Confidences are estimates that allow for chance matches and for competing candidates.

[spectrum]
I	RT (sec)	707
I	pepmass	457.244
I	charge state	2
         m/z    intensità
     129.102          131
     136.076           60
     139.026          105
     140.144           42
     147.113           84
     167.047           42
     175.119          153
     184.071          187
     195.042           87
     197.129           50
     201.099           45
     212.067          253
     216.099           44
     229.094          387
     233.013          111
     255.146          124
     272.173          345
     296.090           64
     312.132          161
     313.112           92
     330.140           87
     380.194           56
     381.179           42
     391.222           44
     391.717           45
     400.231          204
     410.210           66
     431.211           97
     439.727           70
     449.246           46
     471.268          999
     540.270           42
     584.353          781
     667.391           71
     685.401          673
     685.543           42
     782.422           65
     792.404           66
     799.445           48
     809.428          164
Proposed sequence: NNTLAQPR (99%)
Molecular formula: C37H64N14O13
Share of listed intensity explained: 74%
Bonds covered: 7 of 7
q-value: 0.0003
Neutral mass: 912.473 Da
Order not fixed by the main ion series: none
Interpreted peaks: 175.119 [y1]; 272.173 [y2]; 400.231 [y3]; 471.268 [y4]; 584.353 [y5]; 685.401 [y6]; 799.445 [y7]; 229.094 [b2]; 330.140 [b3]; 255.146 [y2-NH3]; 667.391 [y6-H2O]; 782.422 [y7-NH3]; 391.222 [y7-H2O 2+]; 391.717 [y7-NH3 2+]; 212.067 [b2-NH3]; 312.132 [b3-H2O]; 313.112 [b3-NH3]; 201.099 [a2]; 216.099 [internal NT]

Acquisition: Proteolytic enzyme: trypsin. Instrument: LTQ Orbitrap Elite (fragmentation by HCD).